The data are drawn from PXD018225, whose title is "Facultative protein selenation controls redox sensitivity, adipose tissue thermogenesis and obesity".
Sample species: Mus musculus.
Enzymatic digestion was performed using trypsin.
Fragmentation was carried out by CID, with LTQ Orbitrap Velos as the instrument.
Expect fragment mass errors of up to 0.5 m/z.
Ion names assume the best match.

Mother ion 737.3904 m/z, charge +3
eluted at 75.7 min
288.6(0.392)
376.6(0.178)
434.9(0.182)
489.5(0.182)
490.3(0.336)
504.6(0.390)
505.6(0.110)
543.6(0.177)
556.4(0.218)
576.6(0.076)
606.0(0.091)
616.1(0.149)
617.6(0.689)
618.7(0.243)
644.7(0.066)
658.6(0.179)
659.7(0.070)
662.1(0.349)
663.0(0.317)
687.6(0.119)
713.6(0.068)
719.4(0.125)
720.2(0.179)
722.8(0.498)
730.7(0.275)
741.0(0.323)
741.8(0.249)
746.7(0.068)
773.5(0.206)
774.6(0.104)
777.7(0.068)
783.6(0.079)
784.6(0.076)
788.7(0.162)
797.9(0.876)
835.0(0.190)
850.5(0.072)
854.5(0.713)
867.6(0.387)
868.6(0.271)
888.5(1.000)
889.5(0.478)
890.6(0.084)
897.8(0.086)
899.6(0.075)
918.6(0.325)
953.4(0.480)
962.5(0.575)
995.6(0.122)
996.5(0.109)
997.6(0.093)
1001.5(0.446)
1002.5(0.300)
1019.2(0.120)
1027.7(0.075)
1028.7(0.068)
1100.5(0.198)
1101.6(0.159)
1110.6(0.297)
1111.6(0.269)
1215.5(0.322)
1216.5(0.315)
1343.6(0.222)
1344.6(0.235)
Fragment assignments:
ion	m/z
y2 +LR	288.6
y4 +SE	504.6
y5 +I	617.6
y6 +L	730.7
y7 +H	867.6
y8 +Q	995.6
y9 +D	1110.6
y11(2+) +LV	662.1
y12(2+) +D	719.4
b3 +[TMT6plex]-VVD	543.6
b4 +D	658.6
b5 +D	773.5
b6 +D	888.5
b7 +L	1001.5
b8 +V	1100.5
b9 +D	1215.5
b10 +Q	1343.6
b11(2+) +H	741.0
b14(2+) +LIS	897.8
y6-NH3	713.6
y7-NH3	850.5
y8-H2O(2+)	489.5
b12-H2O(2+)	788.7
y4+i	505.6
y5+i	618.7
b4+i	659.7
b5+i	774.6
y7+i	868.6
b6+i	889.5
b7+i	1002.5
b8+i	1101.6
b10+i	1344.6
Rank 1: [TMT6plex]-VVDDDDLVDQHLISELR, 99%
Modified residues: a TMT 6/10/11-plex tag on the N-terminus
Molecular formula: C92[13C]4H157N24[15N]O34
Theoretical neutral mass: 2209.1429 Da
Mass error: +2.9 ppm
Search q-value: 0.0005
Protein match: Coiled-coil domain-containing protein 80 (Ccdc80, Q8R2G6)
Species: Mus musculus
Neutral mass: 2209.149 Da
Order taken from the database: V1-D3, L16-R17